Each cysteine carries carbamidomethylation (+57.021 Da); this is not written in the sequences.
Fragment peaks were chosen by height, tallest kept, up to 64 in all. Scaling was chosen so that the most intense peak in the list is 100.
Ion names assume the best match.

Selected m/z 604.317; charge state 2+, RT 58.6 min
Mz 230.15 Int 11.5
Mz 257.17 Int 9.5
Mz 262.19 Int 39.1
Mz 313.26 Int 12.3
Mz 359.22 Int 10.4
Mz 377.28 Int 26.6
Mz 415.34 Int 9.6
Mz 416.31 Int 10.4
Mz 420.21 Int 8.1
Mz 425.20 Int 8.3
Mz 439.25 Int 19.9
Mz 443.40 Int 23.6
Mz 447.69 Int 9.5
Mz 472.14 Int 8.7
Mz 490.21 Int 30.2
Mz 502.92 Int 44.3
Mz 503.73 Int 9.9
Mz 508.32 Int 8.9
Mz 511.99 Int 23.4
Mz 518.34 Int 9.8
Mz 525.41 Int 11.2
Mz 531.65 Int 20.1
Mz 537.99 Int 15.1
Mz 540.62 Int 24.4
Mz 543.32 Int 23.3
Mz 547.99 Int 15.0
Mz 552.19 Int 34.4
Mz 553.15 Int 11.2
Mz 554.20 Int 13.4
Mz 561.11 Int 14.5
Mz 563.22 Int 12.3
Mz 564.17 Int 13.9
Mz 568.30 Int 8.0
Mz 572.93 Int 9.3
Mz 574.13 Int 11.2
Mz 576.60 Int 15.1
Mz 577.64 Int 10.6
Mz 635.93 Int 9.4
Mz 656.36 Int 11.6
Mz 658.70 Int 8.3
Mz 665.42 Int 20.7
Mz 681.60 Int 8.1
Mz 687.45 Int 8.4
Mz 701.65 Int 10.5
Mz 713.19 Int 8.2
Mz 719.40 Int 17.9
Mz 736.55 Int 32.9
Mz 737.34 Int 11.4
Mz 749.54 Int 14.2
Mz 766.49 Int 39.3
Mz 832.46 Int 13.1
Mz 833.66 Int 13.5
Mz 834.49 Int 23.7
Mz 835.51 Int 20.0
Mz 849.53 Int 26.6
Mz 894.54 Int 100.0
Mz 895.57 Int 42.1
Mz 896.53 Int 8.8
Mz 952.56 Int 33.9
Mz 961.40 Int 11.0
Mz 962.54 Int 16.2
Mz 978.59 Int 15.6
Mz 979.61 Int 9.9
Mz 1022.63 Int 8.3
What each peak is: y3 = 439.25; y4 = 552.19; y5 = 665.42; y6 = 736.55; y7 = 849.53; y8 = 978.59; y8^2 = 490.21; b2 = 230.15; b3 = 359.22; b4 = 472.14; b5 = 543.32; b6 = 656.36; y6-NH3 = 719.40; y4 13C = 553.15; y8 13C = 979.61
Call: NDELALLYEK
Assignment confidence: 90%
Modified residues: none; Monoisotopic mass: 1206.6132 Da; Backbone bonds with an ion: 6 of 9; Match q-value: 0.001; Observed mass: 1206.619 Da; Residues whose order the peaks leave open: N1-D2, Y8-K10

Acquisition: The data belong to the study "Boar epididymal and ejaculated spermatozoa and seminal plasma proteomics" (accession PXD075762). Source organism: Sus scrofa domesticus. SDS protein extraction, SDS-PAGE (4-20%) cut into 20 bands, in-gel digestion, C18 zip-tip cleanup; nanoLC (PepMap C18 50 cm, 90 min gradient) on LTQ Orbitrap Velos, positive DDA top-20 CID. The sample: strain: Pietrain; material: ejaculated spermatozoa; health: mature fertile; fraction: gel band 3; extract: SDS extraction, SDS-PAGE in-gel tryptic digest. The peptides result from digestion with trypsin. The instrument in this experiment was LTQ Orbitrap Velos; ions were fragmented by CID. Fragment m/z values are accurate only to about 0.5.